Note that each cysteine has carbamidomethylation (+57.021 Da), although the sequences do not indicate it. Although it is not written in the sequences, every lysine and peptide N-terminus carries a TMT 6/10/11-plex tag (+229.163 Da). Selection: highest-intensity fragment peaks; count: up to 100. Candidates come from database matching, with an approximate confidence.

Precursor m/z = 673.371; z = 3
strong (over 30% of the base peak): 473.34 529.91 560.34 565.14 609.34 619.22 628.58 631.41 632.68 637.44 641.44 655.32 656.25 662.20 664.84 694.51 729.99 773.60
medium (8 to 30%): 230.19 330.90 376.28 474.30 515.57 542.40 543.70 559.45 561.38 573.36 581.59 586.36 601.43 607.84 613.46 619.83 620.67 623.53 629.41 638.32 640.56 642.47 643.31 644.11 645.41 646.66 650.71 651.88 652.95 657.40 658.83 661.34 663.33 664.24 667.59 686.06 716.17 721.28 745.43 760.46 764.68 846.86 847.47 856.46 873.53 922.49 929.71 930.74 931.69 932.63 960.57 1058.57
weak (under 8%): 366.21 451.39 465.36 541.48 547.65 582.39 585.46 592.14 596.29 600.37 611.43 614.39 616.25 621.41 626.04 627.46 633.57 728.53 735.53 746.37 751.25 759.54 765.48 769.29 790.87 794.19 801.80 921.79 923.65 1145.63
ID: RVTNTQESQNASPK, very high
Mods: only the fixed ones | Monoisotopic mass: 2017.0958 Da | Share of listed intensity explained: 42% | Backbone bonds with an ion: 10 of 13 | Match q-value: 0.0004 | Protein match: Protein phosphatase 1 regulatory subunit 1C (Ppp1r1c, Q8BKK4) | Neutral mass: 2017.091 Da | Residues the ladder does not order: R1-T3, N4-T5
Fragment assignments:
376.28  y1
473.34  y2
560.34  y3
631.41  y4
745.43  y5
873.53  y6
960.57  y7
609.34  y9(2+)
586.36  b3
929.71  b6
465.36  b6(2+)
1058.57  b7
529.91  b7(2+)
1145.63  b8
573.36  b8(2+)
637.44  b9(2+)
694.51  b10(2+)
729.99  b11(2+)
773.60  b12(2+)
542.40  y3-18
613.46  y4-18
856.46  y6-17
628.58  b9-18(2+)
667.59  precursor-18(3+)
474.30  y2 M+1
561.38  y3 M+1
746.37  y5 M+1

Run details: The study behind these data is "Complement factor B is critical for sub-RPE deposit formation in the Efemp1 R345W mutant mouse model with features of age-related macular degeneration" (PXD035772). Sample source (organism): Mus musculus. Digestion protease: trypsin. The measurements used Orbitrap Fusion Lumos as the mass spectrometer and CID for fragmentation. The fragment scans are low resolution (about ±0.5 m/z).